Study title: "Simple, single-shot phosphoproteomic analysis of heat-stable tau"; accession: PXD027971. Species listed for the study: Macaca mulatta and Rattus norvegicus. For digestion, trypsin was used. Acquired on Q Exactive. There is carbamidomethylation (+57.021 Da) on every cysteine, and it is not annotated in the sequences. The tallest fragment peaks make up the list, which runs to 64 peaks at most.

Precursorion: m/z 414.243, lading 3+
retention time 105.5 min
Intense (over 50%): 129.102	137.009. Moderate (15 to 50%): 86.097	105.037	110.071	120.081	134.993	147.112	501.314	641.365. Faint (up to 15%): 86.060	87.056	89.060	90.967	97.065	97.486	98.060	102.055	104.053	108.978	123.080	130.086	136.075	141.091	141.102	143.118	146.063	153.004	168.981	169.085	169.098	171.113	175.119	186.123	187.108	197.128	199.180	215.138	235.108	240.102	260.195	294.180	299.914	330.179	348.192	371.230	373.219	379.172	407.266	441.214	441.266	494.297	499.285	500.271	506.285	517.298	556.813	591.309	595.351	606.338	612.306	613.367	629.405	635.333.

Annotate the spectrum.
147.112 = y(1), 501.314 = y(4), 629.405 = y(5), 506.285 = y(9)^2, 556.813 = y(10)^2, 612.306 = b(6), 129.102 = y(1)-H2O, 130.086 = y(1)-NH3, 110.071 = immonium H

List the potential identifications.
KTSASHKPTRK
ID confidence: 0.98
Other candidates: n/a

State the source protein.
Microtubule associated protein 6 (MAP6, A0A5F8AFI8, Macaca mulatta), residues 387 to 397.